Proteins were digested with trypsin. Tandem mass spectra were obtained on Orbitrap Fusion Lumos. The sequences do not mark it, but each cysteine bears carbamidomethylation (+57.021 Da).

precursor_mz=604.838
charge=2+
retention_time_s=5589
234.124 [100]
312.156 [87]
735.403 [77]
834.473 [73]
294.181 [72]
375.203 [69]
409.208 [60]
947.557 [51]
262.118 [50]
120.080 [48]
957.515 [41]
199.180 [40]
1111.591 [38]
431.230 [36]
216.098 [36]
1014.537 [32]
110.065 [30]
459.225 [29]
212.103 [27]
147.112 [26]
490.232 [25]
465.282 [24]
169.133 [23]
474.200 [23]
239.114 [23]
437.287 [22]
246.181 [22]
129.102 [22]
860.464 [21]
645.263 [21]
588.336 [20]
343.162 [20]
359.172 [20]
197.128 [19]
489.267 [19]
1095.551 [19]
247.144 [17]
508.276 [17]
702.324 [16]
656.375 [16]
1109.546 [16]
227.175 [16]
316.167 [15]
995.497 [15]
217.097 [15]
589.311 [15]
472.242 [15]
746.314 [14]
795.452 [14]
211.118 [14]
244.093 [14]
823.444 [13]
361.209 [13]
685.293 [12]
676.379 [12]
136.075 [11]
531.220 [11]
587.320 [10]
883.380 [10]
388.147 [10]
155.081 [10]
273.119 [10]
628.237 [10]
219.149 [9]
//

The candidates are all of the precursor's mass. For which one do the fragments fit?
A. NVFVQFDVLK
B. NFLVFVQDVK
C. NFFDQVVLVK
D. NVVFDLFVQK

B, NFLVFVQDVK. b and y ions matched in the spectrum: 1 for A, 10 for B, 4 for C and 1 for D.

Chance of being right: 0.99
What each peak is: F immonium 120.080, y1-18 129.102, y1 147.112, a2 234.124, y2 246.181, b2 262.118, internal VQD 343.162, y3 361.209, b3 375.203, y4-17 472.242, y4 489.267, internal FVQD 490.232, y5 588.336, y6 735.403, y7 834.473, y8 947.557